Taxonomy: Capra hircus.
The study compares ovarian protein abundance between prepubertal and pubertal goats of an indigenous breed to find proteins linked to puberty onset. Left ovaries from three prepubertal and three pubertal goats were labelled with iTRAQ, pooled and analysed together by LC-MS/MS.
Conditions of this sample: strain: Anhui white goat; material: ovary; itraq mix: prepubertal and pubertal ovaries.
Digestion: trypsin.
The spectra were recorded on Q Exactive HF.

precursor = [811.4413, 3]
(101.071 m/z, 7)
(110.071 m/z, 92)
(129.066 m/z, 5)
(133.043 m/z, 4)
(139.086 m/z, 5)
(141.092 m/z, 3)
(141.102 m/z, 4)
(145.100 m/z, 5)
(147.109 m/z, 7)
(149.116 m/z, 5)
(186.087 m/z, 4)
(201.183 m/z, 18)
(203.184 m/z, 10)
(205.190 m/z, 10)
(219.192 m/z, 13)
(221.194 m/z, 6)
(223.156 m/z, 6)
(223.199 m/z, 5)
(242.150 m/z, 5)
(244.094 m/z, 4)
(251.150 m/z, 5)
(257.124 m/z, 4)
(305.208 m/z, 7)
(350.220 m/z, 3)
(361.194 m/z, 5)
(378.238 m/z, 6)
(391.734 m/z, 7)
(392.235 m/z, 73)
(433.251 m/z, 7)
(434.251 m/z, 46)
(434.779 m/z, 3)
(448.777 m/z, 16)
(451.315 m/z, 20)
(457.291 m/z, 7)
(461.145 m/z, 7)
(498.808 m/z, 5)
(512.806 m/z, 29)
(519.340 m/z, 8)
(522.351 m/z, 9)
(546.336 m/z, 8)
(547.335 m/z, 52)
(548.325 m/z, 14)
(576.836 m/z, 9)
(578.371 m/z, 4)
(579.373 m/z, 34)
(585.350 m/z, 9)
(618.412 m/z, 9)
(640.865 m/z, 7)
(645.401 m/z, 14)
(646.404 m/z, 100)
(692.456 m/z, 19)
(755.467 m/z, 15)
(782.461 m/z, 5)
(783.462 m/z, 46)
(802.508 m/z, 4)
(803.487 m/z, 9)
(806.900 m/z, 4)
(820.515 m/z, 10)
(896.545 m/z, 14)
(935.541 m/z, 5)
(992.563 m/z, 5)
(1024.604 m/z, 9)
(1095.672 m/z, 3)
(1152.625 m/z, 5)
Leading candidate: (+304.21)-EIVHIQAGQC(+57.02)GN(+0.98)QIGAK(+304.21), probability 0.50; else (+304.21)-EIVHLQAGQC(+57.02)GN(+0.98)QIGAK(+304.21), probability 0.50
I/L variants: identical fragment masses.
Assigned peaks under the best match:
- immonium Q, 101.071
- immonium H, 110.071
- AG internal, 129.066
- immonium C(cam), 133.043
- GQ internal, 186.087
- HI-CO internal, 223.156
- IQ internal, 242.150
- HI internal, 251.150
- QAG internal, 257.124
- whole tag, 305.208
- b4^2, 392.235
- b1, 434.251
- b5^2, 448.777
- y1, 451.315
- QC(+57.02)GN(+0.98) internal, 461.145
- b6^2, 512.806
- a2, 519.340
- y2, 522.351
- b2, 547.335
- b7^2, 548.325
- b8^2, 576.836
- y3, 579.373
- a3, 618.412
- b9^2, 640.865
- b3, 646.404
- y4, 692.456
- a4, 755.467
- b4, 783.462
- y5-NH3, 803.487
- b12^2, 806.900
- y5, 820.515
- b5, 896.545
- y6, 935.541
- y7, 992.563
- b6, 1024.604